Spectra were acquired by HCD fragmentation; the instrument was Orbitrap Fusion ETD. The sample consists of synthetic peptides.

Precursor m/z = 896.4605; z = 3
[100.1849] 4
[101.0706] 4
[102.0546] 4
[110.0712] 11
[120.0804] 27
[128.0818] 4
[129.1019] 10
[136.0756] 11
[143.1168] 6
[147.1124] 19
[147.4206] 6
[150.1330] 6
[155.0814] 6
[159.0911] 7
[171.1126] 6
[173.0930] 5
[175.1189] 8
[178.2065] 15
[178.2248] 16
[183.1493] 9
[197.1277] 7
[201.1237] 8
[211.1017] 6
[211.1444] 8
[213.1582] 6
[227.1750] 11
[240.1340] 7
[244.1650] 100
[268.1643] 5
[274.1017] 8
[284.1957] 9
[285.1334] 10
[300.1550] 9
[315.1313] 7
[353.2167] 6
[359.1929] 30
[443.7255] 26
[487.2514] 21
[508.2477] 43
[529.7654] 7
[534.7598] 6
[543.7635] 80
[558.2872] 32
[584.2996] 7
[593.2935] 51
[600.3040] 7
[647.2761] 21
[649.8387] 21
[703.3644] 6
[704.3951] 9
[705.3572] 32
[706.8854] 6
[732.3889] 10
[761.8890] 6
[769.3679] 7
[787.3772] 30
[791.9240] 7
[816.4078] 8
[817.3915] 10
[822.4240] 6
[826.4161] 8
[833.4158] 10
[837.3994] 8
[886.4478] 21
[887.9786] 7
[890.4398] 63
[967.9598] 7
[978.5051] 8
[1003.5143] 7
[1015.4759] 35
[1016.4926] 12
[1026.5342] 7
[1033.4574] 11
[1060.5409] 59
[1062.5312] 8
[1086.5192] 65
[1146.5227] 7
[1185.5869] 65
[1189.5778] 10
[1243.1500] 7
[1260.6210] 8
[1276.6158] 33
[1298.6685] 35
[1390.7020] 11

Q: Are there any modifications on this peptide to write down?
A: None.

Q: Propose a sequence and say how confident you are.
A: FHGSASSLVEAVLISEGLGQFAQDPK (0.99)

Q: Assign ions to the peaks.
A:
244.1650 y2
543.7635 b11 2+
1086.5192 b11
1185.5869 b12
890.4398 y8
1060.5409 y10
593.2935 b12 2+
508.2477 b10 2+
1015.4759 b10
1298.6685 b13
1276.6158 y12
705.3572 y6
558.2872 y5
359.1929 y3
787.3772 b8
120.0804 imm F
443.7255 b9 2+
649.8387 b13 2+
886.4478 b9
487.2514 y4
147.1124 y1
1016.4926 b10 iso1
227.1750 internal-LI
110.0712 imm H
285.1334 b2
129.1019 y1-H2O
833.4158 y7
1189.5778 y11
300.1550 internal-VEA
284.1957 internal-AVL
274.1017 internal-SEG
201.1237 internal-SL
1003.5143 y9
584.2996 b12-H2O 2+
769.3679 b8-H2O
315.1313 internal-AQD
534.7598 b11-H2O 2+
143.1168 internal-AV-CO
171.1126 internal-AV
213.1582 internal-LV
101.0706 imm Q
102.0546 imm E

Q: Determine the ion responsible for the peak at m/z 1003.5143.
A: m/z: 1003.5143 | Ion: y9 | Description: the last 9 residues (LGQFAQDPK), charge 1+